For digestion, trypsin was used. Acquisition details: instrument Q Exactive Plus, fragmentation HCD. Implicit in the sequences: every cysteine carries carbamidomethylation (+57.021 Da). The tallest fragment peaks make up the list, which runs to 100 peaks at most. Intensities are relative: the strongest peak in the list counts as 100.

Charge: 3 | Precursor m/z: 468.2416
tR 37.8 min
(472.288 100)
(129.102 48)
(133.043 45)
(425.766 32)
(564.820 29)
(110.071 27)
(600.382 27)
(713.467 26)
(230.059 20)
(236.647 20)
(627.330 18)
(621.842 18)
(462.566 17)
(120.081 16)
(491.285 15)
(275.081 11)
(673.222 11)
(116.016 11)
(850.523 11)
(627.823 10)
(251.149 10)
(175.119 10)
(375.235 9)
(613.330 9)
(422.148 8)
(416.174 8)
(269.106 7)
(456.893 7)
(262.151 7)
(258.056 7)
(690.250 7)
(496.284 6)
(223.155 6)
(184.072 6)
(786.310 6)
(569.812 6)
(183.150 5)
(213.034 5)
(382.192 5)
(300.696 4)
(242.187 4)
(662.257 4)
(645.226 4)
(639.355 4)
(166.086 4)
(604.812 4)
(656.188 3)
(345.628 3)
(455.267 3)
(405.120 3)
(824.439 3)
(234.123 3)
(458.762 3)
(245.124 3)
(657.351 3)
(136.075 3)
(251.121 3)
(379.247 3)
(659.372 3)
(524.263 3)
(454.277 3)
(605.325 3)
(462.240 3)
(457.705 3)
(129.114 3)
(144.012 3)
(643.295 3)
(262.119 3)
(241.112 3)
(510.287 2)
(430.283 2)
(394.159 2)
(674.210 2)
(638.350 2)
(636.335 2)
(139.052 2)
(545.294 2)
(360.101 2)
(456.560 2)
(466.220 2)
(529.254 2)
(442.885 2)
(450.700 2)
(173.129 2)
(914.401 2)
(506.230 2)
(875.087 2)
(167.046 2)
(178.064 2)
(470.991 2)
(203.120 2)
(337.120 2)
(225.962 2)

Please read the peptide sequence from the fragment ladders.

Precursor: m/z 468.2416; charge: 3+; neutral mass: 1401.703 Da.

From the C-terminus, the y series, with water plus one proton (19.018) as its origin:
y1 175.119: +156.101 = R
y2 262.151: +87.032 = S
y3 375.235: +113.084 = L/I
y4 472.288: +97.053 = P
y5 600.382: +128.094 = K
y6 713.467: +113.085 = L/I
y7 850.523: +137.056 = H
Going from the last y ion to the whole peptide (MH+): 552.19 = a gap that this step does not resolve

b series from the N-terminal end, starting value H+ (1.007):
b2 275.081: +274.074 = possibly C(+57.02) + N (order not shown)
b3 422.148: +147.067 = F
b5 690.250: +268.102 = possibly H + M (order not shown)

Given the precursor mass, the b ion at 422.148 and the y ion at 850.523 break bonds that are 131.05 apart: M

These singly charged ions give only part of the sequence: [gap 274.074]FMHLKPLSR. L stands for leucine or isoleucine, which have the same mass.

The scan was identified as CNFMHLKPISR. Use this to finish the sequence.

C(+57.02)N accounts for the 274.074 gap (calc. 274.074).
The peptide's calculated mass is 1401.701 Da.

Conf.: 99%
Labelled peaks:
* 175.12 = y1
* 262.15 = y2
* 375.24 = y3
* 472.29 = y4
* 236.65 = y4(2+)
* 600.38 = y5
* 300.70 = y5(2+)
* 713.47 = y6
* 850.52 = y7
* 425.77 = y7(2+)
* 491.29 = y8(2+)
* 564.82 = y9(2+)
* 621.84 = y10(2+)
* 275.08 = b2
* 422.15 = b3
* 690.25 = b5
* 345.63 = b5(2+)
* 466.22 = b7(2+)
* 245.12 = y2-NH3
* 454.28 = y4-H2O
* 455.27 = y4-NH3
* 613.33 = y10-NH3(2+)
* 258.06 = b2-NH3
* 405.12 = b3-NH3
* 673.22 = b5-NH3
* 786.31 = b6-NH3
* 914.40 = b7-NH3
* 457.71 = b7-NH3(2+)
* 506.23 = b8-NH3(2+)
* 133.04 = a1
* 394.16 = a3
* 662.26 = a5
* 462.24 = p-H2O(3+)
* 462.57 = p-NH3(3+)
* 223.16 = internal HL-CO
* 234.12 = internal NF-CO
* 241.11 = internal MH-CO
* 242.19 = internal LK
* 251.15 = internal HL
* 262.12 = internal NF
* 269.11 = internal MH
* 379.25 = internal HLK
* 382.19 = internal MHL
* 416.17 = internal FMH
* 510.29 = internal MHLK
* 110.07 = imm. H
* 120.08 = imm. F
* 129.11 = imm. R